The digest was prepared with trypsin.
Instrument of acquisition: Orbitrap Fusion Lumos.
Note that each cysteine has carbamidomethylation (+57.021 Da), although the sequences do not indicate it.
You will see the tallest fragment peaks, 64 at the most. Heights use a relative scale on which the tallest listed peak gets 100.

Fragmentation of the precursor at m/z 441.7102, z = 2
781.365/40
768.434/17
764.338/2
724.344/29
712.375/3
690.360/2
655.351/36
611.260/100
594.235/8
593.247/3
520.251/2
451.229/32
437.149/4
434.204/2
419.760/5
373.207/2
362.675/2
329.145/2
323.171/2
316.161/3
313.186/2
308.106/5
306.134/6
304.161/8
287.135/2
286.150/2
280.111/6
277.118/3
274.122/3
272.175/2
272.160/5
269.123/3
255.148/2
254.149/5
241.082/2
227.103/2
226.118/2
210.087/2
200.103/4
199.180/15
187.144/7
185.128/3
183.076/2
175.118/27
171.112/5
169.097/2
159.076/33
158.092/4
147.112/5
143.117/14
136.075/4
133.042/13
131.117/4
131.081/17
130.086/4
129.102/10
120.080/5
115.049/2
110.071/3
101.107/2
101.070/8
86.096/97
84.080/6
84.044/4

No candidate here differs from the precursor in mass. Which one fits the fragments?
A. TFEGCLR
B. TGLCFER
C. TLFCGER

B, sequence TGLCFER. Matched b and y ions stand at 2 for A, 10 for B and 3 for C.

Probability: 0.99
Assignments: 84.04: imm(E-18), 86.10: imm(L/I), 120.08: imm(F), 131.08: a2, 133.04: imm(C(cam)), 143.12: int(GL-28), 158.09: y1-17, 159.08: b2, 171.11: int(GL), 175.12: y1, 254.15: b3-18, 272.16: b3, 274.12: int(LC), 277.12: int(FE), 280.11: int(CF-28), 286.15: y2-18, 287.14: y2-17, 304.16: y2, 306.13: y4^2, 308.11: int(CF), 362.68: y5^2, 434.20: y3-17, 437.15: int(CFE), 451.23: y3, 593.25: y4-18, 594.24: y4-17, 611.26: y4, 724.34: y5, 764.34: y6-17, 781.37: y6